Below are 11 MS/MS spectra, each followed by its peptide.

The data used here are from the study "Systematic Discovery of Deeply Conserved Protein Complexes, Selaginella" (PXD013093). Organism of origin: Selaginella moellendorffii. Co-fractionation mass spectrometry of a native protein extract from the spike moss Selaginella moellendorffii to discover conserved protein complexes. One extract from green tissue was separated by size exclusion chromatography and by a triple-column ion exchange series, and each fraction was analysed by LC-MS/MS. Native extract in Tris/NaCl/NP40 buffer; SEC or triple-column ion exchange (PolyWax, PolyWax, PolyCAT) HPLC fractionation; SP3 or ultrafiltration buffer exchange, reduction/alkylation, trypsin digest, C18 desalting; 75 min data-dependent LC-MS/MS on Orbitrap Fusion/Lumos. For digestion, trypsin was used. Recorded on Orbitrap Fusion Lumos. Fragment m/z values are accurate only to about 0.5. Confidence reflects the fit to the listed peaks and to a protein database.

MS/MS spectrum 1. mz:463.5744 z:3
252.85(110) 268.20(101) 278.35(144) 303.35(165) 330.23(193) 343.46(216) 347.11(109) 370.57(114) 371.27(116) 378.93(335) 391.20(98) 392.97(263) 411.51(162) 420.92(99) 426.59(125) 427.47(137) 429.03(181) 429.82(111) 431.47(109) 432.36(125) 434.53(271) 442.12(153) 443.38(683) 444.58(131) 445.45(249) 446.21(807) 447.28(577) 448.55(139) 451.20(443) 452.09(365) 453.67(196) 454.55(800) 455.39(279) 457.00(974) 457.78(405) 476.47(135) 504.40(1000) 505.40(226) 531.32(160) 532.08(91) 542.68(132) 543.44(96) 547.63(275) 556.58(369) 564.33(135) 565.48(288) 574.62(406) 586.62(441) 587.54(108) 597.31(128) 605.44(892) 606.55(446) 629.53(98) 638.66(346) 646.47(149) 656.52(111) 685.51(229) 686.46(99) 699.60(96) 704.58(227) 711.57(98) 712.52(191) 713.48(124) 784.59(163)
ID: LKQGEEVTPEMK
Certainty: almost certain
Peak labels:
  278.35 y2+
  504.40 y4+
  605.44 y5+
  704.58 y6+
  574.62 y10++
  638.66 y11++
  427.47 b4+
  685.51 b6+
  343.46 b6++
  784.59 b7+
  392.97 b7++
  443.38 b8++
  556.58 b10++
  505.40 y4+ isotope
  606.55 y5+ isotope
  686.46 b6+ isotope

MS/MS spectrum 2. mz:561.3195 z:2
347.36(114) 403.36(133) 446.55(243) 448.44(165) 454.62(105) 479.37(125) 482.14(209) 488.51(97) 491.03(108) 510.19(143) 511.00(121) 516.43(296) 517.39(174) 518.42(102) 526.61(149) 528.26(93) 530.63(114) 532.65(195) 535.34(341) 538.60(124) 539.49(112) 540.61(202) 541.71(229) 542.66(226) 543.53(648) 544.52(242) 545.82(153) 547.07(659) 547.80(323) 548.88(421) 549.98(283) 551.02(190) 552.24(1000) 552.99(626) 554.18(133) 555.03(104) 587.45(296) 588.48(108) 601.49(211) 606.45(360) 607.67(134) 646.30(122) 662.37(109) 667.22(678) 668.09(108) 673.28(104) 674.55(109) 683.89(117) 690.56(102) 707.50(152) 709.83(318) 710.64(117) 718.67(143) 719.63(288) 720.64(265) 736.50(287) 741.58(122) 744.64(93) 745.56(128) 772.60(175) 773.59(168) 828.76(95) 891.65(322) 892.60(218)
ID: AAFIIASTATR
Certainty: almost certain
Peak labels:
  347.36 y3+
  448.44 y4+
  535.34 y5+
  606.45 y6+
  719.63 y7+
  403.36 b4+
  516.43 b5+
  587.45 b6+
  674.55 b7+
  552.24 parent-H2O++
  588.48 b6+ isotope

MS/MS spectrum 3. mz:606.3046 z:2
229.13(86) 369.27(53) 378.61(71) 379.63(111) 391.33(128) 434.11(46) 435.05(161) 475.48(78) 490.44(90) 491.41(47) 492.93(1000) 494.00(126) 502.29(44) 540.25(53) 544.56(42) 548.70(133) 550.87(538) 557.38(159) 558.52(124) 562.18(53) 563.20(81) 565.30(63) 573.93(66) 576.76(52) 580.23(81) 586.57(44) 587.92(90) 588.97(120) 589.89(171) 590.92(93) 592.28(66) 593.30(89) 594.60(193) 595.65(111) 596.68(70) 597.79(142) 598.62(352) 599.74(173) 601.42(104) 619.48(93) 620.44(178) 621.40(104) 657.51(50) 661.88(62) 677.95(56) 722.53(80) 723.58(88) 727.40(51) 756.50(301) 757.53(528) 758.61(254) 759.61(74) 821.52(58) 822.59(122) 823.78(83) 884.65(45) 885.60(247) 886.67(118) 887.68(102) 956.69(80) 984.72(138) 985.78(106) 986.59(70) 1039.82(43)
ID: VEVQHEVSER
Certainty: highly likely
Peak labels:
  391.33 y3+
  490.44 y4+
  619.48 y5+
  756.50 y6+
  378.61 y6++
  229.13 b2+
  593.30 b5+
  722.53 b6+
  821.52 b7+
  565.30 a5+

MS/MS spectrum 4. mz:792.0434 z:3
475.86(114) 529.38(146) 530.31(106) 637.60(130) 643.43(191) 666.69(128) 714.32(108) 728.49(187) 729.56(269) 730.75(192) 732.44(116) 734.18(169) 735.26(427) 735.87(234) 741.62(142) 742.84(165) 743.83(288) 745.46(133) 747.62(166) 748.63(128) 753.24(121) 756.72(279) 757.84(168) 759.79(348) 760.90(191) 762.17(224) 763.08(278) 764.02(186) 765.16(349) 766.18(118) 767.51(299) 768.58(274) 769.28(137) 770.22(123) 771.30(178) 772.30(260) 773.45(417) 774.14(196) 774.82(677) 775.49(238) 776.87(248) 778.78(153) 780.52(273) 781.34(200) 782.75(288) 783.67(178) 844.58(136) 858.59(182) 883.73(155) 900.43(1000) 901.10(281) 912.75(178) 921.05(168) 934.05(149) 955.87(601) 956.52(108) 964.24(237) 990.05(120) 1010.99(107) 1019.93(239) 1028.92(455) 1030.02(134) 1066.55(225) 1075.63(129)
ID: GNFEQPIKEEAGSEEAEERPK
Certainty: highly likely
Peak labels:
  529.38 y4+
  900.43 y16++
  964.24 y17++
  1028.92 y18++
  735.26 y19+++
  773.45 y20+++

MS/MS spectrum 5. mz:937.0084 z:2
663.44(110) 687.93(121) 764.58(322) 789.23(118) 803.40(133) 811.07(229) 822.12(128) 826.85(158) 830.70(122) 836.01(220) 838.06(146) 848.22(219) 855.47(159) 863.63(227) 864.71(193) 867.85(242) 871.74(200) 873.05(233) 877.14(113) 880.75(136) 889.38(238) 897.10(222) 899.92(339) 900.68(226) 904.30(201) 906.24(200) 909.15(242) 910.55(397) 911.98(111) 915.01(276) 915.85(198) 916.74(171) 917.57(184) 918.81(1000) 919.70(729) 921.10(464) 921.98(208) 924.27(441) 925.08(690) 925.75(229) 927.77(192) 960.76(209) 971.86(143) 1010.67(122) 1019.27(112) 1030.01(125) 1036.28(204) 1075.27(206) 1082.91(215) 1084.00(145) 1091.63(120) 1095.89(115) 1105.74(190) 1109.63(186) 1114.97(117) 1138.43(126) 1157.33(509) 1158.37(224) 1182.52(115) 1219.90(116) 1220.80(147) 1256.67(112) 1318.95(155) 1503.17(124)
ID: LLEAQVDQLVFEELAR
Certainty: highly likely
Peak labels:
  764.58 y6+
  863.63 y7+
  1219.90 y10+
  1318.95 y11+
  1010.67 b9+
  1109.63 b10+
  1256.67 b11+
  880.75 y15++ or b8-NH3+

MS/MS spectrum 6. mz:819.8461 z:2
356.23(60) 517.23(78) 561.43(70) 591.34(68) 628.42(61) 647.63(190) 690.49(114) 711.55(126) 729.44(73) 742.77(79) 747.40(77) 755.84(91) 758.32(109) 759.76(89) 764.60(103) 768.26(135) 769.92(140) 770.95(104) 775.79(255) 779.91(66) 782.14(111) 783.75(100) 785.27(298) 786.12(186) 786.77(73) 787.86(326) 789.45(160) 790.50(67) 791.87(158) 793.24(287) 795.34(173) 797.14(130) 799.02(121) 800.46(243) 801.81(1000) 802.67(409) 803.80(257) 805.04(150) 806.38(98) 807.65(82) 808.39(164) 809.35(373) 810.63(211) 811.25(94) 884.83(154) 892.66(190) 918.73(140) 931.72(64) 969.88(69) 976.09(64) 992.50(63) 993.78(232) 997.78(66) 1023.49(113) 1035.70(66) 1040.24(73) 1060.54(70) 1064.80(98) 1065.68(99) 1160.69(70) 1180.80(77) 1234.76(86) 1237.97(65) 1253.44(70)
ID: EGESGDATAMEGVEEK
Certainty: highly likely
Peak labels:
  561.43 y5+
  690.49 y6+
  747.40 b8+
  729.44 b8-H2O+
  1060.54 b11-H2O+

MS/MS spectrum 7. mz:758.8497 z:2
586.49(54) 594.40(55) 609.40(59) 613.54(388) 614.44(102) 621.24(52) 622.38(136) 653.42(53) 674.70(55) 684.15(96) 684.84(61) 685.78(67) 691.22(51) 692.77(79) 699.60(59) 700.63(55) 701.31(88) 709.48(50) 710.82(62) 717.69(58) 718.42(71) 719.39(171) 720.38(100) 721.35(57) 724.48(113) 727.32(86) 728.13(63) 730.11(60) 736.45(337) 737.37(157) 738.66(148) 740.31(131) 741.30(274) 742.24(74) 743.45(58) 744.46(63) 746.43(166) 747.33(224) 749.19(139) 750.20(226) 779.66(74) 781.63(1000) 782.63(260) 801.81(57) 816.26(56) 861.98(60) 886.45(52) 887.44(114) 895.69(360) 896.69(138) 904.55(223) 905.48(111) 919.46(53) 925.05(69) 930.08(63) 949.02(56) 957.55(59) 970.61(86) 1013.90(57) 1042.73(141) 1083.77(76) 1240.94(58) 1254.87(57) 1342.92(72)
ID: DDDEFNPAPELVR
Certainty: almost certain
Peak labels:
  613.54 y5+
  781.63 y7+
  895.69 y8+
  1042.73 y9+
  586.49 y10++
  622.38 b5+
  736.45 b6+
  904.55 b8+
  718.42 b6-H2O+
  719.39 b6-NH3+
  886.45 b8-H2O+
  887.44 b8-NH3+
  594.40 a5+
  750.20 parent-H2O++
  614.44 y5+ isotope
  720.38 b6-NH3+ isotope
  737.37 b6+ isotope
  782.63 y7+ isotope
  896.69 y8+ isotope
  905.48 b8+ isotope

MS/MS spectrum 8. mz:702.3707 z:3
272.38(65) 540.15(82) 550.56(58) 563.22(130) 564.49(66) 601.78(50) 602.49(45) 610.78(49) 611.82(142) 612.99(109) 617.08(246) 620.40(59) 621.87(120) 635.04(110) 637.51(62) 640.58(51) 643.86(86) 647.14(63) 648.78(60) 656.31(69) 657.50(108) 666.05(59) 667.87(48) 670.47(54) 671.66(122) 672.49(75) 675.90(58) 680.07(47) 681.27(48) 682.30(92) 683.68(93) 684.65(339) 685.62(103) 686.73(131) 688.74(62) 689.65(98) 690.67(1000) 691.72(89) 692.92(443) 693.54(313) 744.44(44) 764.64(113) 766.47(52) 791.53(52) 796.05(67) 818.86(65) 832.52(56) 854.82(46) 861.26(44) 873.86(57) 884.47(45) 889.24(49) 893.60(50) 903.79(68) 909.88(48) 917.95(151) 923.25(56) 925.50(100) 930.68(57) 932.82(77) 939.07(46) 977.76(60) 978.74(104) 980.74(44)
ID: NKPPLSELFTDVYDTLPR
Certainty: almost certain
Peak labels:
  764.64 y6+
  978.74 y8+
  540.15 y9++
  670.47 y11++
  637.51 b6+
  766.47 b7+
  564.49 b10++
  621.87 b11++
  671.66 b12++
  917.95 b16++

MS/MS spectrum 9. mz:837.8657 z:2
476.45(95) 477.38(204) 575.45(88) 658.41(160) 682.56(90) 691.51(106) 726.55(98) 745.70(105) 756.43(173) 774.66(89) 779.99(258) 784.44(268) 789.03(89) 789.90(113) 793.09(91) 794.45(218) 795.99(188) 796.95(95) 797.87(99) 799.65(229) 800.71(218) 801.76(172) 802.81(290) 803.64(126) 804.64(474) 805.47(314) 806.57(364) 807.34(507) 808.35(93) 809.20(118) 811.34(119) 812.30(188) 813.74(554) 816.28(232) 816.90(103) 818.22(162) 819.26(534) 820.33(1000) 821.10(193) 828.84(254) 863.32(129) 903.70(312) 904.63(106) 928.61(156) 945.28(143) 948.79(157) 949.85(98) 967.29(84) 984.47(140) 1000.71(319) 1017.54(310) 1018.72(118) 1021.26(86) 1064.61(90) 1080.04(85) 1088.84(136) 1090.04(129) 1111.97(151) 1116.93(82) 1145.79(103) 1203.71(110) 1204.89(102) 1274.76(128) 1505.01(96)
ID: GEDVADANVEEGNAER
Certainty: almost certain
Peak labels:
  804.64 y7+
  903.70 y8+
  1017.54 y9+
  1088.84 y10+
  1203.71 y11+
  1274.76 y12+
  658.41 b7+
  1000.71 b10+
  805.47 y7+ isotope
  904.63 y8+ isotope
  1018.72 y9+ isotope
  1204.89 y11+ isotope

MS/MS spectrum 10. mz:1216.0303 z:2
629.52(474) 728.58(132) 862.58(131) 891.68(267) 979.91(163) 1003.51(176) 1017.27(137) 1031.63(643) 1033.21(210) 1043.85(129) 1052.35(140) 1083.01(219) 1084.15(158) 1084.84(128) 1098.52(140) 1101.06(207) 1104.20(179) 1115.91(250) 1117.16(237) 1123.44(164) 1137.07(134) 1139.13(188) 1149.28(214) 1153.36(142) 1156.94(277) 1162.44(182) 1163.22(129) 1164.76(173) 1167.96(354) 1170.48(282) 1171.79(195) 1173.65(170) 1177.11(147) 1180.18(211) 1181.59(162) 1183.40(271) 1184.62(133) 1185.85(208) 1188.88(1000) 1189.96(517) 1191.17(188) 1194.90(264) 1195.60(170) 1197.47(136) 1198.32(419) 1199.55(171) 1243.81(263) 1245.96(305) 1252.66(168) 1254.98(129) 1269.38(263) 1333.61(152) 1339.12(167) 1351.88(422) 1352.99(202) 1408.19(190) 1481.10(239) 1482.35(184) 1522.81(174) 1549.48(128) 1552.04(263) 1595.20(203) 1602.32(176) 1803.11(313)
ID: EDSAYDQAAEYPAEYVPNWGR
Certainty: highly likely
Peak labels:
  629.52 y5+
  728.58 y6+
  891.68 y7+
  1188.88 y10+
  1351.88 y11+
  1481.10 y12+
  1552.04 y13+
  1243.81 b11+
  1803.11 b16+
  1171.79 y10-NH3+
  862.58 b8-H2O+
  1522.81 b14-H2O+
  1189.96 y10+ isotope
  1352.99 y11+ isotope

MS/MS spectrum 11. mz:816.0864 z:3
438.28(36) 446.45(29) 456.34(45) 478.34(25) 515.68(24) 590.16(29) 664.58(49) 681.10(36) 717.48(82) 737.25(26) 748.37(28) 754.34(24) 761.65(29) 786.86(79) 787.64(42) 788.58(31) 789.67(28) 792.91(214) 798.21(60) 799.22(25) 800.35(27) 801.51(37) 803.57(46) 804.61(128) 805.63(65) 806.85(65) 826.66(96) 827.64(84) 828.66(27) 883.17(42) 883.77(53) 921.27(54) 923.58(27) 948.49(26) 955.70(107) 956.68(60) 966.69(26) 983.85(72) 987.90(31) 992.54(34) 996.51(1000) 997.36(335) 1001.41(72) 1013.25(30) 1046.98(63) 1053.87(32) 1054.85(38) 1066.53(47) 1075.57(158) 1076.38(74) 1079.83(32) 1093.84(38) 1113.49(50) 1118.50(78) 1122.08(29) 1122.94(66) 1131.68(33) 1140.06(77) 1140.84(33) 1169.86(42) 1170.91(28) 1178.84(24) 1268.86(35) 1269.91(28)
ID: APEGTPEGGGLLVVTLHGAEDLEGK
Certainty: almost certain
Peak labels:
  955.70 y9+
  883.17 y18++
  996.51 y20++
  717.48 y22+++
  456.34 b5+
  1122.08 b23++
  800.35 y8-H2O+
  956.68 y9+ isotope